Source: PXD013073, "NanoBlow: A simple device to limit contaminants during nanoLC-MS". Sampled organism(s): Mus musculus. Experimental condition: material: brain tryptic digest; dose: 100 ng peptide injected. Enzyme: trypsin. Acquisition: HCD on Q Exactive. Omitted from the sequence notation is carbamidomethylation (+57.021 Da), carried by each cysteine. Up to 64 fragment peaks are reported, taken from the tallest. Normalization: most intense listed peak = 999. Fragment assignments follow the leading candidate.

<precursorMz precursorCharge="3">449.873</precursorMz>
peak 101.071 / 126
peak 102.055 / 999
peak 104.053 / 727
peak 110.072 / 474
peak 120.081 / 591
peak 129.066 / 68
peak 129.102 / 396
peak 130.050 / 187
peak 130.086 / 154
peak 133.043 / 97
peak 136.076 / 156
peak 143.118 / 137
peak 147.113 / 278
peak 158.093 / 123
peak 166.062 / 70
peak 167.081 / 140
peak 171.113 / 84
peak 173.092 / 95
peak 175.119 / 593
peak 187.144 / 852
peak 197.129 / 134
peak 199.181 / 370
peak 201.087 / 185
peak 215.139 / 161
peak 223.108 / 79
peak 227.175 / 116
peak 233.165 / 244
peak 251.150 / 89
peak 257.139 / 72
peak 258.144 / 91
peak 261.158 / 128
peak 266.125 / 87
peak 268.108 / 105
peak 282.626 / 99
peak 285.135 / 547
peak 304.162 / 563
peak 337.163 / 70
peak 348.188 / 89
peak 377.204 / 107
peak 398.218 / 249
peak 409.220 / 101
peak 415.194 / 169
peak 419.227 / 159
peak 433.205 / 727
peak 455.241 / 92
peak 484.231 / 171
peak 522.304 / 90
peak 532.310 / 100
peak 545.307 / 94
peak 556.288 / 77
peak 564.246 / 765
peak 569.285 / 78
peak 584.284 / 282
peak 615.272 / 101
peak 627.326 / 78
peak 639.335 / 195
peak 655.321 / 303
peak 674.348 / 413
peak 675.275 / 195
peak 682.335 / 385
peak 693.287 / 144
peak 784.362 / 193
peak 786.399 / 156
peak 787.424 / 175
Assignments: [(175.119, "y1+"), (304.162, "y2+"), (433.205, "y3+"), (564.246, "y4+"), (282.626, "y4++"), (693.287, "y5+"), (285.135, "b2+"), (398.218, "b3+"), (455.241, "b4+"), (584.284, "b5+"), (655.321, "b6+"), (784.362, "b7+"), (158.093, "y1-NH3+"), (415.194, "y3-H2O+"), (675.275, "y5-H2O+"), (257.139, "a2+"), (556.288, "a5+"), (627.326, "a6+"), (143.118, "internal LG-CO"), (171.113, "internal LG"), (173.092, "internal EA-CO"), (201.087, "internal EA"), (251.150, "internal HL"), (102.055, "imm(E)"), (104.053, "imm(M)"), (110.072, "imm(H)"), (120.081, "imm(F)")]
Ranked matches:
1) FHLGEAEMEER, confident
Modifications: none
Elemental formula: C57H86N16O20S
Explained intensity: 57%
Bonds covered: 9 of 10
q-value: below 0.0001
Organism: Mus musculus
Order not shown by the fragments: F1-H2